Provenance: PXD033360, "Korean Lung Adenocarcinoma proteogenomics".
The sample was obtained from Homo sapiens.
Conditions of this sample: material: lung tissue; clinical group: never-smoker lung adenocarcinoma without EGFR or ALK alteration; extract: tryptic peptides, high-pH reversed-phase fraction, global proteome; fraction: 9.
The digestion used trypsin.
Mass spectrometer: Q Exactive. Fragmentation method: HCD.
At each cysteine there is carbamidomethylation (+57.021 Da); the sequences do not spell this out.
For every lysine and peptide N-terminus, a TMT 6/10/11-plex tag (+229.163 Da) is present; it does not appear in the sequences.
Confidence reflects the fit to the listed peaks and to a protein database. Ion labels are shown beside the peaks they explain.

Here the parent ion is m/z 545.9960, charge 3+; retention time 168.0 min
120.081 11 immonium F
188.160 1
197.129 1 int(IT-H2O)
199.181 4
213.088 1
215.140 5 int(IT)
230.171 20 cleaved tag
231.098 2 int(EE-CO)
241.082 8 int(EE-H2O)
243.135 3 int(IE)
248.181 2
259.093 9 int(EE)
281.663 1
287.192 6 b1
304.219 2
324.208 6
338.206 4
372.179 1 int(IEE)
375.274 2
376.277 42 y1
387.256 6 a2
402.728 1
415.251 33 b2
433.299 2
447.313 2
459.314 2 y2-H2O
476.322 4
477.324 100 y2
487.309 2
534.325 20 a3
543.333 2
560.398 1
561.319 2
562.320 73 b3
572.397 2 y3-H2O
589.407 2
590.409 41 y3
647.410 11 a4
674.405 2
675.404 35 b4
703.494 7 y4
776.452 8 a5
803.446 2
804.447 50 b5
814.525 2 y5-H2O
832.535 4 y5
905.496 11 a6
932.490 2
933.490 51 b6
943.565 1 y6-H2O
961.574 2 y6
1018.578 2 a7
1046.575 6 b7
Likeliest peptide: GQFIEELITK
Confidence in the match: 0.99
Modified residues: only the fixed ones
Monoisotopic mass: 1634.9649 Da
Bonds covered: 9 of 9
Organism: Homo sapiens
Precursor neutral mass: 1634.966 Da
Order not shown by the fragments: none